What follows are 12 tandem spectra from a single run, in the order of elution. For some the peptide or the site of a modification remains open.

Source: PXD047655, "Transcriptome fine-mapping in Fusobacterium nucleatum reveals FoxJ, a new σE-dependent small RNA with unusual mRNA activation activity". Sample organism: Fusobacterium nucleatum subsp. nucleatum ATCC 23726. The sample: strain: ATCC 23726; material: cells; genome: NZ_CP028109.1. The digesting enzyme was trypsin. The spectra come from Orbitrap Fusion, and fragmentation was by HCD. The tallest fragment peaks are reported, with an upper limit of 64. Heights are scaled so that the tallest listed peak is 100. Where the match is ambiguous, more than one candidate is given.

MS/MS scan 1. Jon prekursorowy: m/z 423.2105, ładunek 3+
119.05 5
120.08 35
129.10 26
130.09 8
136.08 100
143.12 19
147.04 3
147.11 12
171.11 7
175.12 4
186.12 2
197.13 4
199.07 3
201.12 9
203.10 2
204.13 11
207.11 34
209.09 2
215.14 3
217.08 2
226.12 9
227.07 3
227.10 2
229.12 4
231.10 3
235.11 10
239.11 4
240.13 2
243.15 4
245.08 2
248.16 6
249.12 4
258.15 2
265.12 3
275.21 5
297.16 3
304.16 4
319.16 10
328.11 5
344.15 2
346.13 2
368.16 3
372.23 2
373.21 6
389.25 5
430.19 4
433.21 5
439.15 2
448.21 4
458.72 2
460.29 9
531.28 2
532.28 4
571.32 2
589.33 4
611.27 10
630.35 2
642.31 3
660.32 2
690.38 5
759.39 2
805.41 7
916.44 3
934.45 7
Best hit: YAVEDTEANKK (prob. 0.99)
Calculated mass: 1266.6092 Da | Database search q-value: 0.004 | Organism: Fusobacterium nucleatum | Precursor neutral mass: 1266.610 Da | Residues the ladder does not order: Y1-A2
Marked peaks:
147.11: y1
275.21: y2
389.25: y3
460.29: y4
589.33: y5
690.38: y6
805.41: y7
934.45: y8
235.11: b2
129.10: y1-H2O
130.09: y1-NH3
372.23: y3-NH3
571.32: y5-H2O
916.44: y8-H2O
458.72: y8-H2O++
207.11: a2
143.12: int(AV-CO)
171.11: int(AV)
199.07: int(DT-H2O)
201.12: int(VE-CO)
203.10: int(TE-CO)
217.08: int(DT)
227.07: int(ED-H2O)
229.12: int(VE)
231.10: int(TE)
243.15: int(NK)
245.08: int(ED)
328.11: int(EDT-H2O)
344.15: int(VED)
346.13: int(EDT)
136.08: imm Y

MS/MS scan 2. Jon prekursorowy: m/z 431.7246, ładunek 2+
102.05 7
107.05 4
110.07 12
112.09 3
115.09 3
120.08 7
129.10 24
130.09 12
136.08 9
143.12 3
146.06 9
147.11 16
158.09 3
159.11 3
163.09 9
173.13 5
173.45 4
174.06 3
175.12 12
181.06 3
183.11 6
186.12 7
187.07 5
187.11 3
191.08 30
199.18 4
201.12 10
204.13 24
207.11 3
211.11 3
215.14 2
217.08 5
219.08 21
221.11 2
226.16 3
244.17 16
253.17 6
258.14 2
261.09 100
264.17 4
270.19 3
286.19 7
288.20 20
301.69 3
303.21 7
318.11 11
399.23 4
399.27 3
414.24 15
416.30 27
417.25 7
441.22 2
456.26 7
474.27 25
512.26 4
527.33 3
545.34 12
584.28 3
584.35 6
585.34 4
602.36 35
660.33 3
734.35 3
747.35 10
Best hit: YN[Ammonia-loss]GEIRK (prob. 0.70)
Precursor neutral mass: 861.435 Da
Marked peaks:
147.11: y1
303.21: y2
416.30: y3
545.34: y4
602.36: y5
301.69: y5++
261.09: b2
318.11: b3
129.10: y1-H2O
130.09: y1-NH3
286.19: y2-NH3
399.27: y3-NH3
527.33: y4-H2O
264.17: y4-H2O++
584.35: y5-H2O
585.34: y5-NH3
187.07: int(GE)
270.19: int(IR)
399.23: int(EIR)
456.26: int(GEIR)
102.05: imm E
112.09: imm R-NH3
136.08: imm Y

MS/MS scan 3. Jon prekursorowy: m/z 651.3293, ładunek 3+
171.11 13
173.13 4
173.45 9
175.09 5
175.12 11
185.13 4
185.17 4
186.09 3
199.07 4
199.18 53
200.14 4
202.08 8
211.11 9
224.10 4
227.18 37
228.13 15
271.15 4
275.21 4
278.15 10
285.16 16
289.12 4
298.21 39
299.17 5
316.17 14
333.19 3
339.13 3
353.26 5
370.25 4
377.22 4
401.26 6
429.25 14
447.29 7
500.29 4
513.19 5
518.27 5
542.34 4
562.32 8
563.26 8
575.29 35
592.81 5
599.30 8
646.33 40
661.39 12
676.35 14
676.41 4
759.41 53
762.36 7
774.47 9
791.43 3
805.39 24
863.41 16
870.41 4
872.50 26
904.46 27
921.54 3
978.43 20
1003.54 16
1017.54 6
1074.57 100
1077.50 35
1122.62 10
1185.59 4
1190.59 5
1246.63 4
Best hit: ESANEQAVSNFLVDTAKK selected as M+1 (prob. 0.80); alternatively ESANEQAVSDFLVDTAKK (prob. 0.05)
More than one sequence is compatible with the scan.
Precursor neutral mass: 1950.966 Da (M+1 peak)
Marked peaks (best match):
275.21: y2
447.29: y4
562.32: y5
661.39: y6
774.47: y7
921.54: y8
1122.62: y10
199.07: b2-H2O
513.19: b5-H2O

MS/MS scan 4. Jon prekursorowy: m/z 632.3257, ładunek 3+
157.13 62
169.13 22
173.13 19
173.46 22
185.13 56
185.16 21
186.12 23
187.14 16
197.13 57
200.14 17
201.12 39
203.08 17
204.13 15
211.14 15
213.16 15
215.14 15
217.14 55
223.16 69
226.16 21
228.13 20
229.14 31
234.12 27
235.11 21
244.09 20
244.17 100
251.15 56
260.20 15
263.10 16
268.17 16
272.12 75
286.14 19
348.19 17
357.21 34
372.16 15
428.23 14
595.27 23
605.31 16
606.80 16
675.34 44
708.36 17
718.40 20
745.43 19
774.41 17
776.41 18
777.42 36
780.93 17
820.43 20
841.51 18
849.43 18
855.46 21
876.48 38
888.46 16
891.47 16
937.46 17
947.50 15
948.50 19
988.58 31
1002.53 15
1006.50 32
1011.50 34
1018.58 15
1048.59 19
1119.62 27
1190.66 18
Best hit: IAAGDM[Oxidation]EAMFELNKLPK selected as M+1 (prob. 0.80)
Precursor neutral mass: 1893.955 Da (M+1 peak)
Marked peaks:
244.17: y2
841.51: y7
988.58: y8
1119.62: y9
1190.66: y10
185.13: b2
226.16: y2-H2O
157.13: a2

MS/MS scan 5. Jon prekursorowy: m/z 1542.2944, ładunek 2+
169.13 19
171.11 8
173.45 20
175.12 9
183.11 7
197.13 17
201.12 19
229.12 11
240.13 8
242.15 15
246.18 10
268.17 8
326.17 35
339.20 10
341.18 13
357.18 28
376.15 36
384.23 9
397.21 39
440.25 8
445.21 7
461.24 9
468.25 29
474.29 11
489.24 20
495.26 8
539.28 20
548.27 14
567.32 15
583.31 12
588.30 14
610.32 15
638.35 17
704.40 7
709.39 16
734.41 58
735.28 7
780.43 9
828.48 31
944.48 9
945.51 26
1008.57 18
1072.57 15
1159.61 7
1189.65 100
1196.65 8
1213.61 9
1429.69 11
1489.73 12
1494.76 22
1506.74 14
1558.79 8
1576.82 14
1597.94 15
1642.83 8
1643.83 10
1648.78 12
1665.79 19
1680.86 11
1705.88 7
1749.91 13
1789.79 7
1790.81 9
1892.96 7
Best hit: VAAAPVEAAPAATATTGGTTITSPM[Oxidation]PGSILDVK selected as M+1 (prob. 0.90)
Calculated mass: 3081.5904 Da | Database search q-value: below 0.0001 | Organism: Fusobacterium nucleatum | Precursor neutral mass: 3082.574 Da (M+1 peak) | Residues the ladder does not order: V1-A2, A4-E7, P10-T22, P24-M25, P26-I29, L30-D31, V32-K33
Marked peaks:
246.18: y2
474.29: y4
828.48: y8
1072.57: y10
1159.61: y11
171.11: b2
242.15: b3
638.35: b7
709.39: b8
780.43: b9
1008.57: y10-CH4SO
1196.65: y12-CH4SO

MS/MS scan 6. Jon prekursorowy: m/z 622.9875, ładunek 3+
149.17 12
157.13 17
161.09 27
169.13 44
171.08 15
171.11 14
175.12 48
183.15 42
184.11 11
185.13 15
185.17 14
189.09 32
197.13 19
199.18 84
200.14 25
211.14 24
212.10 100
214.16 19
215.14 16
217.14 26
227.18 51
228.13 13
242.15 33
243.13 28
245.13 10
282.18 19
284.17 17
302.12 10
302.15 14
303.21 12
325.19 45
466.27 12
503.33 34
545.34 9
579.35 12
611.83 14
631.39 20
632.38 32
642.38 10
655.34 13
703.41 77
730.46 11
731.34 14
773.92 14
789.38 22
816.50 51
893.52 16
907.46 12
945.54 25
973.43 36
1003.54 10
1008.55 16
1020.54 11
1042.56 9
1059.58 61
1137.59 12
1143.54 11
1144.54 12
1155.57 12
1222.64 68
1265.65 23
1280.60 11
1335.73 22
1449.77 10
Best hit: TSMPNIYNELAETVKR selected as M+1 (prob. 0.99)
Calculated mass: 1864.9353 Da | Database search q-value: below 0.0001 | Organism: Fusobacterium nucleatum | Precursor neutral mass: 1865.941 Da (M+1 peak) | Residues the ladder does not order: T1-S2, T13-V14
Marked peaks:
175.12: y1
303.21: y2
503.33: y4
632.38: y5
703.41: y6
816.50: y7
945.54: y8
1059.58: y9
1222.64: y10
611.83: y10++
1335.73: y11
1449.77: y12
773.92: y13++
189.09: b2
1042.56: y9-NH3
171.08: b2-H2O
302.12: b3-H2O
161.09: a2
325.19: int(PNI)
731.34: int(PNIYNE)

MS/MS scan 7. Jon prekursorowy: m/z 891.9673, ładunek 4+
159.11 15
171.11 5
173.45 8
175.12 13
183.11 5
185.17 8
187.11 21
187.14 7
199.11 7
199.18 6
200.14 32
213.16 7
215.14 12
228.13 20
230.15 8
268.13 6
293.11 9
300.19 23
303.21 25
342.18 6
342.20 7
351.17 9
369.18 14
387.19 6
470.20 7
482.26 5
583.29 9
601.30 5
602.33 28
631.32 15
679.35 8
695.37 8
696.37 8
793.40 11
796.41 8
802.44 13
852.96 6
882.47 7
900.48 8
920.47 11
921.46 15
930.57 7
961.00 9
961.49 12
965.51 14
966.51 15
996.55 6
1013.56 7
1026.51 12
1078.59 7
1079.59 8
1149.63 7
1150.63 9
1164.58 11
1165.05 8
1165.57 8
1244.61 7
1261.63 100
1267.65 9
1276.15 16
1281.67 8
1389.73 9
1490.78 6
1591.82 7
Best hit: SVIITGNNTIPTSTIMSELTTKPGSVQNYNNLR selected as M+1 (prob. 0.99)
Calculated mass: 3562.8301 Da | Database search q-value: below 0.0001 | Organism: Fusobacterium nucleatum | Precursor neutral mass: 3563.840 Da (M+1 peak) | Residues the ladder does not order: S1-V2, I4-T9, P11-I15, S17-E18, G24-V26, Y29-L32
Marked peaks:
175.12: y1
679.35: y5
793.40: y6
921.46: y7
1164.58: y10
1261.63: y11
631.32: y11++
1389.73: y12
695.37: y12++
1490.78: y13
1591.82: y14
796.41: y14++
852.96: y15++
961.00: y17++
1026.51: y18++
1276.15: y23++
187.11: b2
300.19: b3
900.48: b9
1013.56: b10
1244.61: y11-NH3
882.47: b9-H2O
996.55: b10-NH3
1281.67: b13-NH3
159.11: a2
171.11: int(PT-CO)
185.17: int(VI-CO)
187.14: int(IT-CO)
199.11: int(PT)
200.14: int(VQ-CO)
213.16: int(VI)
215.14: int(IT)
228.13: int(VQ)
230.15: int(TK)
342.18: int(VQN)
387.19: int(PTST)
583.29: int(PGSVQN)
961.49: y17++ M+1

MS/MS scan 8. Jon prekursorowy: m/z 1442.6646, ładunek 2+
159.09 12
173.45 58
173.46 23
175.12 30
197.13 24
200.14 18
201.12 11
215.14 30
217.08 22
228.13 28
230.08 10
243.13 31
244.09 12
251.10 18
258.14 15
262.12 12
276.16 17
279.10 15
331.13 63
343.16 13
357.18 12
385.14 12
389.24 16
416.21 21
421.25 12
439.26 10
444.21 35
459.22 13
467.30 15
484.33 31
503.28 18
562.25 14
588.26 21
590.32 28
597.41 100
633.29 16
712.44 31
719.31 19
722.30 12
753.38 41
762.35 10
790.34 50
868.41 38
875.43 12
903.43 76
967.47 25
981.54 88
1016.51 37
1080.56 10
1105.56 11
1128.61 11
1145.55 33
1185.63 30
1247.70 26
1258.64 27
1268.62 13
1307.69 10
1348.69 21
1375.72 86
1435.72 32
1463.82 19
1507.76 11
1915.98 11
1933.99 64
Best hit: TDNLYDYFDKADDLNIVDYSNLEK selected as M+1 (prob. 0.99)
Calculated mass: 2882.3134 Da | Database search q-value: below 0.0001 | Organism: Fusobacterium nucleatum | Precursor neutral mass: 2883.315 Da (M+1 peak) | Residues the ladder does not order: T1-D2, Y5-D6, Y7-D13, L14-N15, E23-K24
Marked peaks:
276.16: y2
389.24: y3
503.28: y4
590.32: y5
753.38: y6
868.41: y7
967.47: y8
1080.56: y9
1307.69: y11
217.08: b2
331.13: b3
444.21: b4
722.30: b6
258.14: y2-H2O
416.21: a4
343.16: int(DNL)
357.18: int(NLE)

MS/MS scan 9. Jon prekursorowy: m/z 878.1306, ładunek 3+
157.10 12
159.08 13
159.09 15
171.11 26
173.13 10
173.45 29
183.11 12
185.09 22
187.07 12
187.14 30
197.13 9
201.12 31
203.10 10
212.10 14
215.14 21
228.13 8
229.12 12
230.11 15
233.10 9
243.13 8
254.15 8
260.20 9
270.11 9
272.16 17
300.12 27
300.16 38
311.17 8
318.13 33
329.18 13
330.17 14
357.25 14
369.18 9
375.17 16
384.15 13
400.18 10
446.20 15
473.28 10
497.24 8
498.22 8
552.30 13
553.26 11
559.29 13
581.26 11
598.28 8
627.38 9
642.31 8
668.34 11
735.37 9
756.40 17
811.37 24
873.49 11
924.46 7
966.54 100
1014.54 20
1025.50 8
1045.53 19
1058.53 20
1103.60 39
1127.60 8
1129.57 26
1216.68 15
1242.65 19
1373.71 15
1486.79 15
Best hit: LGEISSPNYAIITNIGDSHIEFLK selected as M+1 (prob. 0.60); alternatively LGEISSPDYAIITNIGDSHIEFLK (prob. 0.30)
More than one sequence is compatible with the scan.
Precursor neutral mass: 2631.370 Da (M+1 peak)
Marked peaks (best match):
260.20: y2
873.49: y7
1045.53: y9
1373.71: y12
1486.79: y13
171.11: b2
300.16: b3
272.16: a3

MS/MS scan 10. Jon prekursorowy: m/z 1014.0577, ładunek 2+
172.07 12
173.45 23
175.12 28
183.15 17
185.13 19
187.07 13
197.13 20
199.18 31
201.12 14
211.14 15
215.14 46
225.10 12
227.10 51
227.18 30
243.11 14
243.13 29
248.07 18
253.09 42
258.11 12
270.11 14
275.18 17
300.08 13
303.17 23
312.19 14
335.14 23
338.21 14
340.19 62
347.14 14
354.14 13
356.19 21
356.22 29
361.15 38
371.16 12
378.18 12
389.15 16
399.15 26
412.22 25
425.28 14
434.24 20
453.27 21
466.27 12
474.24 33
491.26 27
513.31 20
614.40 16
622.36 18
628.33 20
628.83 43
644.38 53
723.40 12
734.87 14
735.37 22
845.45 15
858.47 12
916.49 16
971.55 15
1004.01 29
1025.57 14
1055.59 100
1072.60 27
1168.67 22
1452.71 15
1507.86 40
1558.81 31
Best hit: LANGYPEIIPLSNPITWK selected as M+1 (prob. 0.90)
Calculated mass: 2025.0935 Da | Precursor neutral mass: 2026.101 Da (M+1 peak) | Residues the ladder does not order: L1-A2, N3-G4, P6-I8, P10-L11, S12-N13, P14-I15, T16-K18
Marked peaks:
434.24: y3
644.38: y5
845.45: y7
1055.59: y9
1168.67: y10
1507.86: y13
185.13: b2
356.19: b4

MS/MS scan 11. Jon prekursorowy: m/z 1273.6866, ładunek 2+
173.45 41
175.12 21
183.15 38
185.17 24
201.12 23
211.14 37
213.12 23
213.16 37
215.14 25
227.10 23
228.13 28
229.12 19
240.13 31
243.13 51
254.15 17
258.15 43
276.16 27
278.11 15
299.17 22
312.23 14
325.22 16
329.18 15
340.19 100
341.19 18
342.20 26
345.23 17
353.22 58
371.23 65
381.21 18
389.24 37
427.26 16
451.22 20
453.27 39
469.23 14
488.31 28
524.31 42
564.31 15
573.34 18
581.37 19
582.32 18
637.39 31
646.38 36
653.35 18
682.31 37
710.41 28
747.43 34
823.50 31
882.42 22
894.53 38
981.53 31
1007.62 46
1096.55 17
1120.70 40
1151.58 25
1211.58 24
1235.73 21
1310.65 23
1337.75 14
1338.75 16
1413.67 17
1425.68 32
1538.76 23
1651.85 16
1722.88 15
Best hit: KLEPIELALIDVDDSFTGTVIEK selected as M+1 (prob. 0.99)
Calculated mass: 2544.3575 Da | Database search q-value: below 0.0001 | Organism: Fusobacterium nucleatum | Precursor neutral mass: 2545.359 Da (M+1 peak) | Residues the ladder does not order: K1-E3, P4-I5, S15-F16, G18-T19, E22-K23
Marked peaks:
276.16: y2
389.24: y3
488.31: y4
646.38: y6
747.43: y7
981.53: y9
1096.55: y10
1211.58: y11
1310.65: y12
1425.68: y13
1538.76: y14
1722.88: y16
371.23: b3
581.37: b5
710.41: b6
823.50: b7
894.53: b8
1007.62: b9
1120.70: b10
1235.73: b11
258.15: y2-H2O
353.22: b3-H2O
183.15: int(PI-CO)
185.17: int(VI-CO)
201.12: int(TV)
211.14: int(PI)
213.16: int(VI)
215.14: int(LE-CO)
227.10: int(EP)
229.12: int(ID)
243.13: int(LE)
340.19: int(LEP)
342.20: int(LID)
427.26: int(IELA)
453.27: int(LEPI)
469.23: int(EPIE)
524.31: int(PIELA)
637.39: int(PIELAL)

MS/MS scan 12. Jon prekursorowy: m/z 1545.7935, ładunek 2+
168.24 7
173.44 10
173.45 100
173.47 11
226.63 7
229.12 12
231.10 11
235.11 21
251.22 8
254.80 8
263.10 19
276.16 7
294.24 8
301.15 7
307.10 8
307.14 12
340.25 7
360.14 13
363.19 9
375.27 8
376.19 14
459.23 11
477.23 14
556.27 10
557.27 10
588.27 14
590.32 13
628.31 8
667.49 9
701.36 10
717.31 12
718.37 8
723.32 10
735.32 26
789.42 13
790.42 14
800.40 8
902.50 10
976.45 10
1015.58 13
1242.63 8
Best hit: DFITEEVPTIEDAIEGAMLIIAQNISEK selected as M+1 (prob. 0.90)
Calculated mass: 3088.5526 Da | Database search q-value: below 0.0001 | Organism: Fusobacterium nucleatum | Precursor neutral mass: 3089.572 Da (M+1 peak) | Residues the ladder does not order: D1-F2, V7-L19, N24-I25, E27-K28
Marked peaks:
276.16: y2
363.19: y3
590.32: y5
718.37: y6
789.42: y7
902.50: y8
1015.58: y9
263.10: b2
376.19: b3
477.23: b4
735.32: b6
701.36: y6-NH3
459.23: b4-H2O
588.27: b5-H2O
717.31: b6-H2O
235.11: a2
229.12: int(EV)
231.10: int(TE)
360.14: int(TEE)
556.27: int(PTIED)
557.27: int(PTIED) M+1
790.42: y7 M+1